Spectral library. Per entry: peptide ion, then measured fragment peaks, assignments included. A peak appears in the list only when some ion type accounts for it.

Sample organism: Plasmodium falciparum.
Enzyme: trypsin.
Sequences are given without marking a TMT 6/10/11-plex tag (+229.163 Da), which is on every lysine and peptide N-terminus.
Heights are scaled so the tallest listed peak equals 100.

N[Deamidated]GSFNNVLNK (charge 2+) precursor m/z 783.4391
120.08 8 imm. F
230.17 100 cleaved tag
345.20 15 b1
376.28 31 y1
402.22 2 b2
489.25 5 b3
490.32 13 y2
603.40 13 y3
608.33 2 a4
636.32 2 b4
702.47 4 y4
750.36 5 b5
774.43 6 precursor-H2O^2
774.92 17 precursor-NH3^2
816.52 2 y5
836.41 2 a6
864.40 15 b6
930.56 2 y6
935.48 4 a7
963.47 14 b7
1076.55 9 b8
1190.60 5 b9
1221.68 6 y9
Estimated confidence: 99%

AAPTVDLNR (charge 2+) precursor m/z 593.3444
112.09 9 imm. R-NH3
158.09 8 y1-NH3
175.12 46 y1
201.12 7 internal TV
228.13 4 internal LN
229.12 5 internal DL
230.17 100 cleaved tag
272.13 12 y2-NH3
273.21 20 a1
289.16 5 y2
301.21 38 b1
344.25 14 a2
372.24 39 b2
385.22 6 y3-NH3
402.25 67 y3
413.20 8 internal PTVD
552.33 5 b4-H2O
570.34 16 b4
584.34 6 precursor-H2O^2
584.83 7 precursor-NH3^2
669.41 9 b5
784.44 51 b6
814.44 23 y7
885.48 16 y8
897.52 5 b7
Estimated confidence: 99%

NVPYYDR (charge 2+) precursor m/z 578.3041
112.09 11 imm. R-NH3
136.08 39 imm. Y
157.11 2 y1-H2O
158.09 14 y1-NH3
175.12 100 y1
230.17 63 cleaved tag
233.13 9 internal PY-CO
251.10 2 internal YD-CO
261.12 12 internal PY
273.12 10 y2-NH3
279.10 4 internal YD
290.15 3 y2
316.22 9 a1
344.21 59 b1
415.29 29 a2
424.19 5 internal PYY
436.18 10 y3-NH3
442.16 2 internal YYD
443.28 62 b2
453.21 4 y3
539.21 8 internal PYYD
540.33 5 b3
569.79 5 precursor-NH3^2
599.24 2 y4-NH3
616.27 3 y4
675.40 8 a4
696.30 12 y5-NH3
703.40 24 b4
713.32 31 y5
795.37 2 y6-NH3
812.39 9 y6
838.46 5 a5
866.46 4 b5
981.49 12 b6
Estimated confidence: 99%

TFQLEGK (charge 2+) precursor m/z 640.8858
120.08 5 imm. F
230.17 100 cleaved tag
276.13 4 internal FQ
303.22 16 a1
331.22 37 b1
376.27 16 y1
433.30 49 y2
450.29 8 a2
460.28 3 b2-H2O
478.29 18 b2
544.33 4 y3-H2O
562.34 27 y3
578.35 9 a3
606.34 37 b3
631.88 13 precursor-H2O^2
632.37 10 precursor-NH3^2
675.42 25 y4
691.43 5 a4
719.43 17 b4
785.47 3 y5-H2O
786.45 5 y5-NH3
803.48 12 y5
820.47 3 a5
848.47 24 b5
905.49 5 b6
950.55 23 y6
Estimated confidence: 99%